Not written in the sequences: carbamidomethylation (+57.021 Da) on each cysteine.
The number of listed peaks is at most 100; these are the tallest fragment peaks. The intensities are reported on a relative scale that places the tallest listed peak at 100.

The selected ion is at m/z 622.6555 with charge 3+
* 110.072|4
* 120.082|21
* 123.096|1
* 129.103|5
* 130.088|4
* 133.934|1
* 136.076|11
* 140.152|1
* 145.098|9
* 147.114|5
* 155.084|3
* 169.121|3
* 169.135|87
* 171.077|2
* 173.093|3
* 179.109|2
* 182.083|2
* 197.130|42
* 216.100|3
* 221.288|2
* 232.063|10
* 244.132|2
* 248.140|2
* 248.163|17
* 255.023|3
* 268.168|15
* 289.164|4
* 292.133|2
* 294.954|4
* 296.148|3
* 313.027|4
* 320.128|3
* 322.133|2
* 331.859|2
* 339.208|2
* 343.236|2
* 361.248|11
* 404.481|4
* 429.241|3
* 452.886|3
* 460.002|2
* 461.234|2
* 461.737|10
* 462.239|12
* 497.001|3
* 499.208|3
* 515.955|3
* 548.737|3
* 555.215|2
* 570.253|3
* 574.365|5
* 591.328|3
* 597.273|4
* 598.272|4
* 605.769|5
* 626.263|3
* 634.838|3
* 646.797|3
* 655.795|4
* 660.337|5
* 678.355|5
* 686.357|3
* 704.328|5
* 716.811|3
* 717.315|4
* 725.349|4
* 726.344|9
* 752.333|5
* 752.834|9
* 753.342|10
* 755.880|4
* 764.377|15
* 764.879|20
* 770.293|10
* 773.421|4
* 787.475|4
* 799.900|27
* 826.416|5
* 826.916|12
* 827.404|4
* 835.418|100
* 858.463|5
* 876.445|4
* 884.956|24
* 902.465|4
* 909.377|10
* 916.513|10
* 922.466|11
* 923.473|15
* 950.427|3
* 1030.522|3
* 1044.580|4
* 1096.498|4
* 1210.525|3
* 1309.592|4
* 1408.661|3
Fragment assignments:
y1 +K: 147.114
y2 +T: 248.163
y3 +L: 361.248
y5 +NV: 574.365
y7 +NV: 787.475
y8 +E: 916.513
y9 +Q: 1044.580
y10(2+) +H: 591.328
y11(2+) +S: 634.838
y12(2+) +S: 678.355
y14(2+) +GD: 764.377
y15(2+) +A: 799.900
y16(2+) +A: 835.418
y17(2+) +V: 884.956
b2 +PV: 197.130
b3 +A: 268.168
b4 +A: 339.208
b10: 950.427
b12(2+) +EN: 597.273
b13(2+) +V: 646.797
y1-H2O: 129.103
y1-NH3: 130.088
y3-H2O: 343.236
y16-H2O(2+): 826.416
y16-NH3(2+): 826.916
y17-NH3(2+): 876.445
a2: 169.135
imm H: 110.072
y14(2+)+i: 764.879
Top hit: PVAAGDSSHQENVNVLTK
Conf.: 99%
Elemental formula: C78H128N24O29
Bonds covered: 15 of 17
Taxon: Homo sapiens
Observed mass: 1864.945 Da
Stretches of unproven order: G5-D6, N14-V15

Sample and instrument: The sample derives from Homo sapiens. The method of fragmentation was HCD.